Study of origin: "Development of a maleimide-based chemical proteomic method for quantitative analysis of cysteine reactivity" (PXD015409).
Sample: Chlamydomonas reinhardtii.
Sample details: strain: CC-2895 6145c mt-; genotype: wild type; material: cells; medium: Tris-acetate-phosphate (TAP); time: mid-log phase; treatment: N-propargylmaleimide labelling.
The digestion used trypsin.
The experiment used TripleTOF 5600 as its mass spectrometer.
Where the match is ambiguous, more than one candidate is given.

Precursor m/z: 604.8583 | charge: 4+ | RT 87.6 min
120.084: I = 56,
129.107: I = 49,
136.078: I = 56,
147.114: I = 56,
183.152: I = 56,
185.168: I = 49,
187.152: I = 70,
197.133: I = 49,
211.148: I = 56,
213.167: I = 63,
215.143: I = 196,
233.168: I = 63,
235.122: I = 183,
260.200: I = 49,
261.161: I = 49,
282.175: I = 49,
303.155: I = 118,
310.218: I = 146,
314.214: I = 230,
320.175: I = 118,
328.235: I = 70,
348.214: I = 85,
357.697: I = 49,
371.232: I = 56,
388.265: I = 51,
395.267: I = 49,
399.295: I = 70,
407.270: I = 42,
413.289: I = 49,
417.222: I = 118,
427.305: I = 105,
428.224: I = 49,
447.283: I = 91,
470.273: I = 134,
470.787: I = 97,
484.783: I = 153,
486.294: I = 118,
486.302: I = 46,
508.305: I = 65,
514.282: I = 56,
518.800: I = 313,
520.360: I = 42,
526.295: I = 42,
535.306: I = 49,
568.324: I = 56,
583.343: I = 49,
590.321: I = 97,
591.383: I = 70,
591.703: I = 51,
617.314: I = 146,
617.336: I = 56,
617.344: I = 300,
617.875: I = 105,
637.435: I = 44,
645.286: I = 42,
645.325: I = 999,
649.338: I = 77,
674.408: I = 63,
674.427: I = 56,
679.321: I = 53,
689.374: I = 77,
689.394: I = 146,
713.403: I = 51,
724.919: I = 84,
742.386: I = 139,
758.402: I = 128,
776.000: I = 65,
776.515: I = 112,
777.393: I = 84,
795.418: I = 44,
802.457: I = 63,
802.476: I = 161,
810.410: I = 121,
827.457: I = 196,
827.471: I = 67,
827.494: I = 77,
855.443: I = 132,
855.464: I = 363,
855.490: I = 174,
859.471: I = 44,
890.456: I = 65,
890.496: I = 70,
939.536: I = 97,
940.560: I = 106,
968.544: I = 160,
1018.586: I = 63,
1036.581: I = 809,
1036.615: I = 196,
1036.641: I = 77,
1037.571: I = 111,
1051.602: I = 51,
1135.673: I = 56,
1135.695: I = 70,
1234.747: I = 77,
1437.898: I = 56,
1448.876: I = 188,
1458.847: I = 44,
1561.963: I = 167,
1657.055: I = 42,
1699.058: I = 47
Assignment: YRPPMPILTLVVPHLVSDQLK, probability 0.99
Modified residues: none; Calculated mass: 2415.3712 Da; Error: +13.6 ppm; Stretches of unproven order: Y1-R2, S17-D18
Peak assignments: Y immonium 136.08 | y1 147.11 | y2 260.20 | b2 320.18 | y3-NH3 371.23 | y3 388.27 | b3 417.22 | y8^2 470.27 | b8^2 484.78 | b4 514.28 | y9^2 518.80 | b9-H2O^2 526.30 | b9^2 535.31 | y10^2 568.32 | b10-NH3^2 583.34 | y5 590.32 | y11^2 617.88 | PILTLV internal 637.44 | b5 645.33 | PHLVSD internal 649.34 | y12^2 674.41 | y6 689.37 | y13^2 724.92 | b6 742.39 | y7 802.48 | a7 827.47 | b7 855.46 | b15-H2O^2 855.49 | y8 939.54 | b8 968.54 | y9-H2O 1018.59 | y9 1036.58 | b9-H2O 1051.60 | y10 1135.67 | y11 1234.75 | y13 1448.88 | y14 1561.96